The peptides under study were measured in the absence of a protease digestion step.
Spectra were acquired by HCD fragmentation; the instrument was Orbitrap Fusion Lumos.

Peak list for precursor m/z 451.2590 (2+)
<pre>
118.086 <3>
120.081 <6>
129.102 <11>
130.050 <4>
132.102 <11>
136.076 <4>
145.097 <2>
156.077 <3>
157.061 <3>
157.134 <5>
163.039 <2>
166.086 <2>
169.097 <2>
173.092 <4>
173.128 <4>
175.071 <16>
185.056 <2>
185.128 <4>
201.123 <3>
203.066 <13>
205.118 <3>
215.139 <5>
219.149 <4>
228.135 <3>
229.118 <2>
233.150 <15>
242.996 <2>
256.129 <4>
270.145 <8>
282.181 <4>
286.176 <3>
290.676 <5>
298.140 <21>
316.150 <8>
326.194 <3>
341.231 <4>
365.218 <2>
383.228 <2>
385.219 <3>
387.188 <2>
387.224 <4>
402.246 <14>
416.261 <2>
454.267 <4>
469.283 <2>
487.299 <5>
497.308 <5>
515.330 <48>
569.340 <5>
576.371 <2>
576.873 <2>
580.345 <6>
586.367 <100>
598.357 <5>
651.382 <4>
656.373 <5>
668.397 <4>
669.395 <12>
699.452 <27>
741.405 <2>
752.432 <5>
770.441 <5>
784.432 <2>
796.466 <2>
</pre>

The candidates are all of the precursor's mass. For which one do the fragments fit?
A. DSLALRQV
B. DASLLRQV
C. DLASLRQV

Choose A, DSLALRQV. A count of matched b and y ions gives 10 for A, 6 for B and 7 for C.

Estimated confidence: very strong
Interpreted peaks:
- y1, 118.086
- y3, 402.246
- y4, 515.330
- y5, 586.367
- y6, 699.452
- b2, 203.066
- b3, 316.150
- b4, 387.188
- b6, 656.373
- b7, 784.432
- y2-H2O, 228.135
- y2-NH3, 229.118
- y3-NH3, 385.219
- y5-NH3, 569.340
- b2-H2O, 185.056
- b3-H2O, 298.140
- a2, 175.071
- int LA-CO, 157.134
- int SL-CO, 173.128
- int LA, 185.128
- int SL, 201.123
- int ALR, 341.231